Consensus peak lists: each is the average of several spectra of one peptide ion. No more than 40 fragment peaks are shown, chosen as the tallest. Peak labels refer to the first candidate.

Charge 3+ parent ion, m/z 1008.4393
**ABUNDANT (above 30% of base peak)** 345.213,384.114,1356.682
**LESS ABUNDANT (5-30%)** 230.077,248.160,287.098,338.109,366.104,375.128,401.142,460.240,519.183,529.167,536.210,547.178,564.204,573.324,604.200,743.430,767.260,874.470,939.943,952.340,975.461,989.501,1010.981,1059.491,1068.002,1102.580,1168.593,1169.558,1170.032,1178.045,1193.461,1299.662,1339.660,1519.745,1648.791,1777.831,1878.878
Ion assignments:
m/z 230.077: b3
m/z 248.160: y2
m/z 287.098: b4
m/z 345.213: y3
m/z 384.114: b5-NH3
m/z 401.142: b5
m/z 460.240: y4
m/z 536.210: a6
m/z 547.178: b6-NH3
m/z 564.204: b6
m/z 573.324: y5
m/z 604.200: b7-NH3
m/z 743.430: y7
m/z 767.260: b8-NH3
m/z 874.470: y8
m/z 952.340: b10-NH3
m/z 989.501: y9
m/z 1102.580: y10
Peptide: GGDGNYGYNAATEEYGNM(cam)IDMGILDPTK - 70%; else GGDGNYGYNAATEE(cam)YGNMIDMGILDPTK - 10%; else GGDGNYGYNAATE(cam)EYGNMIDMGILDPTK - 10%
The fragments leave the site open.
Organism: Escherichia coli

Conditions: Sample species: Escherichia coli. Peptide fragmentation: HCD.